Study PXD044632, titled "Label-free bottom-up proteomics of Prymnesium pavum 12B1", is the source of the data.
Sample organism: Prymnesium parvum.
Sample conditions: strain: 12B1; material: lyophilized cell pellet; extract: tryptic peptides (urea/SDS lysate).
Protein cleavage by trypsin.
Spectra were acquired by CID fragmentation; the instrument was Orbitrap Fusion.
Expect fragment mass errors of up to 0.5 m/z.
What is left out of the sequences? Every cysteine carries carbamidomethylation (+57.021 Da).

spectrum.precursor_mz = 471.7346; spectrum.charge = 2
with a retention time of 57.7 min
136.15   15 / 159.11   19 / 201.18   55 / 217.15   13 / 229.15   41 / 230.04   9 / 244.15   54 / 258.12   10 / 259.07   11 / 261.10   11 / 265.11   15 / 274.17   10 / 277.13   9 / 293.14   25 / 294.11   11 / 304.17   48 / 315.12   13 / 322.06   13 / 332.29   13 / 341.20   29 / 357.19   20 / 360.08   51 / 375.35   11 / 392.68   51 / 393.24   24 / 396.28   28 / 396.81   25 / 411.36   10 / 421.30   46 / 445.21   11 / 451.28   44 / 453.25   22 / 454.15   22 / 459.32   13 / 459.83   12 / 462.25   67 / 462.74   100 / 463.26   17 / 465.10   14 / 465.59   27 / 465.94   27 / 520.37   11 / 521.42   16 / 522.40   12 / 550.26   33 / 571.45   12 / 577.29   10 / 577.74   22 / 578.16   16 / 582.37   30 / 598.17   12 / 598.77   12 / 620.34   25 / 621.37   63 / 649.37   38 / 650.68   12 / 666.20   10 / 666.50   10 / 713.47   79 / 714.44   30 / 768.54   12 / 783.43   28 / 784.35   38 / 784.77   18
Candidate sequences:
#1 ASYAEFVR [very high, 99%]
Monoisotopic mass: 941.4607 Da | Explained intensity: 28% | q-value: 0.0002 | Taxon: Prymnesium parvum | Measured neutral mass: 941.455 Da
Ions assigned:
274.17 → y2 +VR
421.30 → y3 +F
550.26 → y4 +E
621.37 → y5 +A
784.35 → y6 +Y
392.68 → y6 2+
159.11 → b2 +AS
322.06 → b3 +Y
393.24 → b4 +A
304.17 → b3-H2O
462.74 → p-H2O 2+
136.15 → Y immonium